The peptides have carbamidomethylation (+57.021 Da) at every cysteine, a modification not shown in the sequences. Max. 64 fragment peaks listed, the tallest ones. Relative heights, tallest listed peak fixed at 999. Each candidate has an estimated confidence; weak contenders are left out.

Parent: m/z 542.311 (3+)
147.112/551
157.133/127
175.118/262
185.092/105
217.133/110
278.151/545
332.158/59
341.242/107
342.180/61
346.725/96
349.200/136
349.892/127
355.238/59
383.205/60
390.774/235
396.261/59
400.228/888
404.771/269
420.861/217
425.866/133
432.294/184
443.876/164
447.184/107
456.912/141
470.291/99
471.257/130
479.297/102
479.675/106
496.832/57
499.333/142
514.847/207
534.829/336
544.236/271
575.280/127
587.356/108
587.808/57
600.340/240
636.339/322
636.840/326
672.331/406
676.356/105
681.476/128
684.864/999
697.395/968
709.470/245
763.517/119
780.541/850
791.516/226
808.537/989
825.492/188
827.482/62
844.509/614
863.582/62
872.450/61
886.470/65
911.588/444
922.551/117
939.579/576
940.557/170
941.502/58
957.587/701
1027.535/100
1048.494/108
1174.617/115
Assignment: KKPPFSDKPSIPAGR, probability 99%
PTMs: none
Chemical formula: C74H121N21O20
Theoretical neutral mass: 1623.9097 Da
Intensity explained: 37%
Protein: Lymphocyte cytosolic protein 2 (LCP2, Q13094)
Protein's organism: Homo sapiens
Ion assignments: 684.864 -> y13^2, 697.395 -> y7, 400.228 -> y4, 672.331 -> internal PPFSDK, 636.840 -> y12^2 isotope, 636.339 -> y12^2, 544.236 -> internal PPFSD, 175.118 -> y1, 600.340 -> y6, 825.492 -> y8, 456.912 -> y13^3, 349.200 -> y7^2, 575.280 -> internal PFSDK, 1174.617 -> y11, 447.184 -> internal PFSD, 676.356 -> y13-NH3^2, 1027.535 -> y10, 342.180 -> internal PPF, 383.205 -> y4-NH3, 332.158 -> internal PFS, 587.808 -> y11^2

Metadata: This sample is of Homo sapiens origin. Conditions of this sample: strain: HEK293T; material: virus-like particles; genotype: GAG-unrelated bait (control). Fragmented using HCD.